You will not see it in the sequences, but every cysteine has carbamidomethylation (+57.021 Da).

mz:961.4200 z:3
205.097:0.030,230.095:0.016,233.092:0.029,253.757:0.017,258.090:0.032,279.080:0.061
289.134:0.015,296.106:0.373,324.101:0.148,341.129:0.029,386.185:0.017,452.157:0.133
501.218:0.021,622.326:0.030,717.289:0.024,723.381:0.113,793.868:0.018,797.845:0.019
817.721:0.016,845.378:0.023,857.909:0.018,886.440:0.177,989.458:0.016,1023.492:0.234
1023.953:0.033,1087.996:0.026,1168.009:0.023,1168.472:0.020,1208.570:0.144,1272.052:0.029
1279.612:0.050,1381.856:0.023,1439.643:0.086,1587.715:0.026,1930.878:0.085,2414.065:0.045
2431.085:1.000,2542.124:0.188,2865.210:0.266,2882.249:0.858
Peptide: CYQPCKDSEKFCAGQHYTNAVYR, probability 0.99
Monoisotopic mass: 2881.2371 Da
Intensity explained: 84%
Bond coverage: 12 of 22
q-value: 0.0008
Protein's organism: Nematostella vectensis
Neutral mass: 2881.238 Da
Stretches of unproven order: C1-Y2, P4-D7, S8-E9, G14-Q15, N19-R23
Ions assigned: [(230.095, "PC-CO internal"), (258.090, "PC internal"), (289.134, "CK internal"), (296.106, "a2"), (324.101, "b2"), (386.185, "PCK internal"), (452.157, "b3"), (622.326, "y5"), (717.289, "PCKDSE internal"), (723.381, "y6"), (793.868, "y13^2"), (857.909, "y14^2"), (886.440, "y7"), (1023.492, "y8"), (1208.570, "y10"), (1279.612, "y11"), (1439.643, "y12"), (1930.878, "y16"), (2414.065, "y20-NH3"), (2431.085, "y20"), (2542.124, "y21-NH3"), (2882.249, "precursor")]

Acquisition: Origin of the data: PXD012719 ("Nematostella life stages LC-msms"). Sample species: Nematostella vectensis. Digestion: trypsin. Recorded on Q Exactive. Fragments with a clear isotope pattern were recalculated as singly charged ions.